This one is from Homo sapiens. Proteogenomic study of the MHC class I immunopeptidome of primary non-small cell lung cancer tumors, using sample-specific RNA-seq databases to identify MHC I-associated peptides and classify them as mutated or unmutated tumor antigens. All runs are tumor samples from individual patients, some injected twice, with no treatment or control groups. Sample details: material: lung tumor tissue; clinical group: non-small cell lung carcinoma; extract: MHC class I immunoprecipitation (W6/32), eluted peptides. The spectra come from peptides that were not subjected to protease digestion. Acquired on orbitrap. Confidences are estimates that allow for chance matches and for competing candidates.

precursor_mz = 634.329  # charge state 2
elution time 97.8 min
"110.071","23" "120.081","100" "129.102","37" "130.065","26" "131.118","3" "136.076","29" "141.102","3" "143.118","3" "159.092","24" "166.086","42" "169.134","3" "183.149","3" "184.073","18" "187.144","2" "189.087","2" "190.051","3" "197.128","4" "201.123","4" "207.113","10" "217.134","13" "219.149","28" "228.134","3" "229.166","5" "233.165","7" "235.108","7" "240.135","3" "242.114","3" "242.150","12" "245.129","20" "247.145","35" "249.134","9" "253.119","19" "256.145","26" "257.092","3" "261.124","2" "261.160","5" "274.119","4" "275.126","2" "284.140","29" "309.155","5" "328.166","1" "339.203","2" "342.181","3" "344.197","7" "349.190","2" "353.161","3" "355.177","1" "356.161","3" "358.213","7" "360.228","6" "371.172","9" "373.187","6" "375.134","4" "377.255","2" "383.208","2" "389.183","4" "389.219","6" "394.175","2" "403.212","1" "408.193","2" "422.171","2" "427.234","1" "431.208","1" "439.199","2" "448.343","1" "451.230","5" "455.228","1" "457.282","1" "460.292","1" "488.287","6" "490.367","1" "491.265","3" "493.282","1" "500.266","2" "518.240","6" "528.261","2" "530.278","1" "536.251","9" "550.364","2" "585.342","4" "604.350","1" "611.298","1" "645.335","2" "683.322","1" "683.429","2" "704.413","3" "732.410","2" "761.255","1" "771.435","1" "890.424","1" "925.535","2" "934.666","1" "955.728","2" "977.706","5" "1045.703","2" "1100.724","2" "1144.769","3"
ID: VFIQPFPWSF (prob. 99%)
Modified residues: none
Intensity explained: 44%
Bond coverage: 8 of 9
Neutral mass: 1266.643 Da
Residues the ladder does not order: V1-F2
Ion assignments: immonium F at 120.08; immonium W at 159.09; y_1 at 166.09; a_2 at 219.15; y_2-H2O at 235.11; b_2 at 247.15; y_2 at 253.12; int(IQP) at 339.20; int(PFP) at 342.18; int(PWS-H2O) at 353.16; b_3 at 360.23; int(PWS) at 371.17; int(QPF) at 373.19; int(FIQ) at 389.22; int(FPW) at 431.21; y_3 at 439.20; a_4 at 460.29; b_4 at 488.29; y_4-H2O at 518.24; int(PFPW) at 528.26; y_4 at 536.25; b_5 at 585.34; y_5 at 683.32; a_6 at 704.41; b_6 at 732.41; y_7-H2O at 890.42